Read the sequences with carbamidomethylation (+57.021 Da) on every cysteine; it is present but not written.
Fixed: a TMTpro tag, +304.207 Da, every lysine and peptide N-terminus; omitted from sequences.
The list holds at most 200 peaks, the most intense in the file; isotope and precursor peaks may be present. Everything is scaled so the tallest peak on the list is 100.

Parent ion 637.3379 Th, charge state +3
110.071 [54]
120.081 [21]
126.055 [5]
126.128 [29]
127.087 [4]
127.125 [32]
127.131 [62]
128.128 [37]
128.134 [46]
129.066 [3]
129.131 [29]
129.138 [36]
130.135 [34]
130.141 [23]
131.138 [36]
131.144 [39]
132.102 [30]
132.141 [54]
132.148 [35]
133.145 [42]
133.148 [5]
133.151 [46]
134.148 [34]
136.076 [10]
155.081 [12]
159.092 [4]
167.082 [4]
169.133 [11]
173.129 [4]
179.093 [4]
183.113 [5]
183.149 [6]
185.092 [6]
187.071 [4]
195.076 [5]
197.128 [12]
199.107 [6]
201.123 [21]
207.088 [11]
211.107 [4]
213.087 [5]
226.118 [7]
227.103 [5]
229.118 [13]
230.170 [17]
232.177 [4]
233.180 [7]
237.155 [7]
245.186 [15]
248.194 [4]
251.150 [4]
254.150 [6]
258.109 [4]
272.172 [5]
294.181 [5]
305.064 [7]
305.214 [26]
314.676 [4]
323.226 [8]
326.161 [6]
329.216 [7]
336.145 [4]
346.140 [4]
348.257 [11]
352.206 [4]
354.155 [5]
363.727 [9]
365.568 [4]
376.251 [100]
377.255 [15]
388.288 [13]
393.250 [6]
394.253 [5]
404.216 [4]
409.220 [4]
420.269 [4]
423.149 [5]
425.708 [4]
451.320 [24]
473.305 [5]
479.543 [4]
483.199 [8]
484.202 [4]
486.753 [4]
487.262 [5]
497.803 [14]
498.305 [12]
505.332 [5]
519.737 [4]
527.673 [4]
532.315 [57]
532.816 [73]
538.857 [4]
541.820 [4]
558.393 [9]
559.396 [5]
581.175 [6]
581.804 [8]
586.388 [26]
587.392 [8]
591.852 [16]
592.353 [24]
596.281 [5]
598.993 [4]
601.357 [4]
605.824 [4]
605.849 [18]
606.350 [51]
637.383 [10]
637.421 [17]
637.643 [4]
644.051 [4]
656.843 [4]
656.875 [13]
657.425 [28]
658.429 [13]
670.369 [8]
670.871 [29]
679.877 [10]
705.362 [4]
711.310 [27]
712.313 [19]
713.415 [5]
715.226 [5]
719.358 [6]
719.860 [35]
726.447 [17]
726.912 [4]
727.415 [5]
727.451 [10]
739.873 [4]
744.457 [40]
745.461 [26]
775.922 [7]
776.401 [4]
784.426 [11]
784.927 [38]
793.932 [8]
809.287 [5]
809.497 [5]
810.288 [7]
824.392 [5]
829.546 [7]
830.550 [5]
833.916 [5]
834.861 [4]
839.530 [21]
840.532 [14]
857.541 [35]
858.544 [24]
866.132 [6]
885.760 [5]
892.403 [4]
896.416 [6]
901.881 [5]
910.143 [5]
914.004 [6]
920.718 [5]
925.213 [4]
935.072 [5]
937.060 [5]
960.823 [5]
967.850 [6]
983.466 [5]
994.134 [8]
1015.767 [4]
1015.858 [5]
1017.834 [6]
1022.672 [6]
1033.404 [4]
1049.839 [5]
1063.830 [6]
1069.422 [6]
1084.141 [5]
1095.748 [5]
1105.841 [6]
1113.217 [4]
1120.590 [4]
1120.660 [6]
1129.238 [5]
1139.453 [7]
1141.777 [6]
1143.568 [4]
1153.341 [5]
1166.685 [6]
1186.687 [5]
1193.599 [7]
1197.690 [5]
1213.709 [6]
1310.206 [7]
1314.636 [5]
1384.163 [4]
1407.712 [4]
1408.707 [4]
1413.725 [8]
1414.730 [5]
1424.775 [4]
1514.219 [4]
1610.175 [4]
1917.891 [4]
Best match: APIASIHS[Phospho]FELDLL
Est. probability: 99%
Competing matches: nothing close
Monoisotopic mass: 1908.9923 Da; Precursor error: -0.2 ppm; Explained intensity: 56%; Cleavages seen: 9 of 13; Protein match: Protein AF1q (MLLT11, Q13015); Neutral mass: 1908.992 Da
Assigned peaks:
  245.19 y2 +LL
  376.25 b1 +A
  473.31 b2 +P
  586.39 b3 +I
  657.43 b4 +A
  744.46 b5 +S
  857.54 b6 +I
  497.80 b7^2+ +H
  719.36 b10^2+ +S[Phospho]FE
  726.45 b5-H2O
  839.53 b6-H2O
  532.32 b8-H3PO4^2+
  605.85 b9-H3PO4^2+
  670.37 b10-H3PO4^2+
  726.91 b11-H3PO4^2+
  784.43 b12-H3PO4^2+
  348.26 a1
  558.39 a3
  829.55 a6
  409.22 internal-ASIH
  581.18 internal-HS[Phospho]FE
  110.07 imm H
  120.08 imm F
  305.21 tag ion
  126.13 tag reporter
  127.13 tag reporter
  127.13 tag reporter
  128.13 tag reporter
  128.13 tag reporter
  129.13 tag reporter
  129.14 tag reporter
  130.14 tag reporter
  130.14 tag reporter
  131.14 tag reporter
  131.14 tag reporter
  132.14 tag reporter
  132.15 tag reporter
  133.15 tag reporter
  133.15 tag reporter
  133.15 tag reporter
  134.15 tag reporter
  377.26 b1 iso1
  498.31 b7^2+ iso1
  532.82 b8-H3PO4^2+ iso1
  559.40 a3 iso1
  587.39 b3 iso1
  658.43 b4 iso1
  727.42 b11-H3PO4^2+ iso1
  727.45 b5-H2O iso1
  745.46 b5 iso1
  830.55 a6 iso1
  840.53 b6-H2O iso1
  858.54 b6 iso1

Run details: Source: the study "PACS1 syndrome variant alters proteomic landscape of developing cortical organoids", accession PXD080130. Species sampled: Homo sapiens. Experimental condition: material: cortical organoids. The enzyme used for digestion was trypsin. MS2 spectra: HCD, acquired on Orbitrap Fusion Lumos.